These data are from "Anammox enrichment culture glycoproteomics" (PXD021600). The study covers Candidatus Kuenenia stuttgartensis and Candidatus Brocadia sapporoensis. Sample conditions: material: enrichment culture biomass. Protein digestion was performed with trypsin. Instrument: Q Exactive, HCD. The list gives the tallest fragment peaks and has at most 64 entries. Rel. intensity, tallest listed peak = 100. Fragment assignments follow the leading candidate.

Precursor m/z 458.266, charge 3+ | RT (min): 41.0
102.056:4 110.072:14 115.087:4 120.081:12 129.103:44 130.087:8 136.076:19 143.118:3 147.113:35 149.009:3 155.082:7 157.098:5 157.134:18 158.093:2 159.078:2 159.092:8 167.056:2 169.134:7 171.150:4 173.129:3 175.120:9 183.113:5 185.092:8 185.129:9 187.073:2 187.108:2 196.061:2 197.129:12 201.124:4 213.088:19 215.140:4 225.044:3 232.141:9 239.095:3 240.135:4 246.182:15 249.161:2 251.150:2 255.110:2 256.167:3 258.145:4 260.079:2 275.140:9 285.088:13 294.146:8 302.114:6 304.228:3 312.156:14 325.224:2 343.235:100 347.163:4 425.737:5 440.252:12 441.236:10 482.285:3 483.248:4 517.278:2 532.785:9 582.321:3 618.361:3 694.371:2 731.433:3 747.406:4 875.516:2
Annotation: imm. E (102.06), a2+ (157.13), y1-NH3+ (158.09), y1+ (175.12), b2+ (185.13), b3+ (256.17), y5+ (618.36), y6+ (747.41)
Shortlist: {"IAALEKELQTTR": 0.90}
Mods: none
Monoisotopic mass: 1371.7722 Da
Explained intensity: 9%
Cleavages seen: 5 of 11
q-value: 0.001
Residues whose order the peaks leave open: I1-A2, L4-K6, L8-T11